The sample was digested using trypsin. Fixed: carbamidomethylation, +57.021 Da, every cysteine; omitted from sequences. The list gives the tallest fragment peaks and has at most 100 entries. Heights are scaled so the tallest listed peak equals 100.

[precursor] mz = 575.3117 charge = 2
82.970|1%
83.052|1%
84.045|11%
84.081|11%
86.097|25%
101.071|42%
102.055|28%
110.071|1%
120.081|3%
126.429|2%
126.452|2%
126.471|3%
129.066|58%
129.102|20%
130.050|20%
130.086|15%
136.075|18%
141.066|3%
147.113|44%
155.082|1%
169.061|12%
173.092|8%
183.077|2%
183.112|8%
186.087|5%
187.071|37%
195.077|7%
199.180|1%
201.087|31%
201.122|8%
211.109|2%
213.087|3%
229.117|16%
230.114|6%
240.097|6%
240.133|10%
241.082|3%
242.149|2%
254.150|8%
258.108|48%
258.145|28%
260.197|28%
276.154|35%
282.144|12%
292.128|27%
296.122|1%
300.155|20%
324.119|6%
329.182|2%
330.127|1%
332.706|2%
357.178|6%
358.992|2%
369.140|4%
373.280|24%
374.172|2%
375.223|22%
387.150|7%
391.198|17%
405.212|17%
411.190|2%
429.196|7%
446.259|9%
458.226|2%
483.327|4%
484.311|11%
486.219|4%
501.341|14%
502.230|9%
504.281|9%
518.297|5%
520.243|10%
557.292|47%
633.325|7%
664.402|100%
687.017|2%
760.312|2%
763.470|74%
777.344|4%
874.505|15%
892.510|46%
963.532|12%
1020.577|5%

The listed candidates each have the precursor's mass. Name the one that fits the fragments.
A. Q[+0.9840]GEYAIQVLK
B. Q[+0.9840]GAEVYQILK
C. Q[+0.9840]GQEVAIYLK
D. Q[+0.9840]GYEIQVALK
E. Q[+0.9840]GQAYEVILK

Best fit: B
Ion types: b and y; matched: 4 for A, 14 for B, 4 for C, 4 for D and 6 for E.

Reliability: confident, 99%
Ions assigned: {"84.045": "Imm-E-H2O", "84.081": "Imm-K-NH3", "86.097": "Imm-L/I", "101.071": "Imm-Q", "102.055": "a1+", "129.066": "internal GA", "129.102": "y1-H2O+", "130.086": "y1-NH3+", "136.075": "Imm-Y", "147.113": "y1+", "169.061": "b2-H2O+", "173.092": "internal AE-CO", "183.077": "internal AE-H2O", "187.071": "b2+", "201.087": "internal AE", "201.122": "internal EV-CO", "211.109": "internal EV-H2O", "229.117": "internal EV", "230.114": "a3+", "240.097": "b3-H2O+", "241.082": "b3-NH3+", "242.149": "internal QI", "258.108": "b3+", "260.197": "y2+", "282.144": "internal AEV-H2O", "292.128": "internal YQ", "300.155": "internal AEV", "332.706": "y5++", "357.178": "internal GAEV", "369.140": "b4-H2O+", "373.280": "y3+", "387.150": "b4+", "391.198": "internal VYQ", "405.212": "internal YQI", "458.226": "a5+", "483.327": "y4-H2O+", "484.311": "y4-NH3+", "486.219": "b5+", "501.341": "y4+", "504.281": "internal VYQI", "518.297": "internal YQIL", "520.243": "internal EVYQ", "664.402": "y5+", "760.312": "b7-NH3+", "763.470": "y6+", "777.344": "b7+", "874.505": "y7-H2O+", "892.510": "y7+", "1020.577": "y9+"}